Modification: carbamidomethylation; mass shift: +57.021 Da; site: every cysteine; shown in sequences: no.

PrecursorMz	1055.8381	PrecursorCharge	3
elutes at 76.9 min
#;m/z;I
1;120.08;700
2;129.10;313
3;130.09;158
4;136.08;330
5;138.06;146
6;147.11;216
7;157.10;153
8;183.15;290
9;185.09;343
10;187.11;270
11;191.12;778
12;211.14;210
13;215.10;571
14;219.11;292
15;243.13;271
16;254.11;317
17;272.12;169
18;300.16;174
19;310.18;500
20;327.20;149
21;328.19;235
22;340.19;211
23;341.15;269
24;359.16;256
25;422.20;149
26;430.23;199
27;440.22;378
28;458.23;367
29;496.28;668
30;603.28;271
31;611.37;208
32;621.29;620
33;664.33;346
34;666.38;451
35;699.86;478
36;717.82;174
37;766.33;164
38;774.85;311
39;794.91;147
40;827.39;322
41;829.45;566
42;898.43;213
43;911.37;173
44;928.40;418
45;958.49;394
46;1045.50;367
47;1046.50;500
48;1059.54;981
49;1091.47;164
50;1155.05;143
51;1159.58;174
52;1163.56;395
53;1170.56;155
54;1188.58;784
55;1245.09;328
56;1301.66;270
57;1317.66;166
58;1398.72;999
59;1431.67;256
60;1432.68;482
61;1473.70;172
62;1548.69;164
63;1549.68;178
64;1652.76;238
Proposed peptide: AFPSSSVYPTKDEENNPLETEYGLSVYK via the M+1 peak (prob. 90%)
PTMs: none | Elemental formula: C142H210N32O50 | Bonds covered: 13 of 27 | Protein: DNA replication licensing factor MCM3 (MCM3, P25205) | Taxon: Homo sapiens | Observed mass: 3164.492 Da (M+1 peak) | Order not fixed by the main ion series: A1-F2, P3-V7, P9-N16, G23-L24, S25-V26
Annotated peaks:
  120.08 Imm-F
  129.10 y1-H2O
  130.09 y1-NH3
  136.08 Imm-Y
  147.11 y1
  157.10 PS-CO internal
  183.15 PL-CO internal
  185.09 PS internal
  187.11 SV internal
  191.12 a2
  211.14 PL internal
  219.11 b2
  243.13 LE internal
  254.11 PSS-H2O internal
  272.12 PSS internal
  310.18 y2
  327.20 PTK internal
  340.19 PLE internal
  359.16 PSSS internal
  458.23 PSSSV internal
  496.28 y4
  621.29 PSSSVY internal
  666.38 y6
  699.86 y12++
  829.45 y7
  958.49 y8
  1059.54 y9
  1155.05 y20-NH3++
  1163.56 y20++
  1170.56 y10-H2O
  1188.58 y10
  1245.09 y21++
  1301.66 y11
  1398.72 y12
  1473.70 y26++

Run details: Sample from Homo sapiens. Recorded for this sample: material: bladder tissue; method: LC-MS/MS, Q Exactive HF. Fragmentation technique: HCD.